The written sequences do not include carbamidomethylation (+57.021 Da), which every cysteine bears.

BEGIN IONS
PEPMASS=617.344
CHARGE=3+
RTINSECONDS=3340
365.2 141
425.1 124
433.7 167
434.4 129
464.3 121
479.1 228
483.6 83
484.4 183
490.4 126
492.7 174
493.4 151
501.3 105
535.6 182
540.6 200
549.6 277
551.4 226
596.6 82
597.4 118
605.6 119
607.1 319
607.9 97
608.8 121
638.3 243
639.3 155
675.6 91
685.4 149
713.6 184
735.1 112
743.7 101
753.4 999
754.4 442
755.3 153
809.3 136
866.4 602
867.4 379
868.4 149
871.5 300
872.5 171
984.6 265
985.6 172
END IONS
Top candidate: AKTTVLAGEIIDSSVMSK
Certainty: 99%
Molecular formula: C79H140N20O28S; Explained intensity: 69%; Bonds covered: 9 of 17; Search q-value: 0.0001; Order not shown by the fragments: A1-V5, L6-A7, G8-E9, M16-K18
Explained peaks: 365.2: y(3), 433.7: y(8)²⁺, 464.3: y(4), 490.4: y(9)²⁺, 492.7: b(10)²⁺, 501.3: b(5), 549.6: b(11)²⁺, 551.4: y(5), 597.4: b(6)-NH3, 607.1: b(12)²⁺, 638.3: y(6), 675.6: y(13)²⁺, 685.4: b(7), 743.7: b(15)²⁺, 753.4: y(7), 754.4: y(7) 13C, 866.4: y(8), 867.4: y(8) 13C, 871.5: b(9), 872.5: b(9) 13C, 984.6: b(10), 985.6: b(10) 13C

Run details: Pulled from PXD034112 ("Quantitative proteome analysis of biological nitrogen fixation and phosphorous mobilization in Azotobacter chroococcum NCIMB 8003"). Digestion was done with trypsin. The peptide ions were fragmented by CID; the mass spectrometer was Orbitrap Fusion. Low-resolution MS/MS; allow 0.5 m/z on fragment masses.